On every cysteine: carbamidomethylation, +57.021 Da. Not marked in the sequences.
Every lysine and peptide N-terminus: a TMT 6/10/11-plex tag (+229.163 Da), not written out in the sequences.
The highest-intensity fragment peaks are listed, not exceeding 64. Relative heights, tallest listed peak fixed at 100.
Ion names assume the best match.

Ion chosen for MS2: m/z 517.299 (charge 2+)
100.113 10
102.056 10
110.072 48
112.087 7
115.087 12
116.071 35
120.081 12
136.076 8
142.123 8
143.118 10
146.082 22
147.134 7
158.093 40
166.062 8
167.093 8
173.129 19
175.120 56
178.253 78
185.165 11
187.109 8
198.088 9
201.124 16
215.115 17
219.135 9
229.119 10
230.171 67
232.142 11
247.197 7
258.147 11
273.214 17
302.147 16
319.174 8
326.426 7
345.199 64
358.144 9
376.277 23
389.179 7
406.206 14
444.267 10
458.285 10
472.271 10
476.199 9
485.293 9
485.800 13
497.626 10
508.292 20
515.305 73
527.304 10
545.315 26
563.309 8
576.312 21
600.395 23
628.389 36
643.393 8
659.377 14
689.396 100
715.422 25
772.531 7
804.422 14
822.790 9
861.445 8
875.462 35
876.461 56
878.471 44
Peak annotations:
175.120: y1 +R
232.142: y2 +G
319.174: y3 +S
406.206: y4 +S
576.312: y6 +GI
689.396: y7 +I
345.199: b1 +D
458.285: b2 +I
515.305: b3 +G
628.389: b4 +I
715.422: b5 +S
158.093: y1-NH3
215.115: y2-NH3
302.147: y3-NH3
389.179: y4-NH3
600.395: a4
508.292: precursor-H2O++
258.147: GIS internal
112.087: imm(R-NH3)
230.171: tag ion
Top candidate: DIGISSGR
Estimated confidence: 99%
Modifications: only the fixed ones
Elemental formula: C40[13C]4H77N12[15N]O15
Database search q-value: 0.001
Species: Desulfitobacterium hafniense

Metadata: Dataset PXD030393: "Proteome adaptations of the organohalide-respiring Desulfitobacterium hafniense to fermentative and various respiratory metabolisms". Source species: Desulfitobacterium hafniense DCB-2. The sample: strain: DCB-2; material: cells; extract: OFF-Gel peptide fraction; fraction: 08. Proteins were digested with trypsin. Data were collected with HCD fragmentation on Orbitrap Fusion Lumos.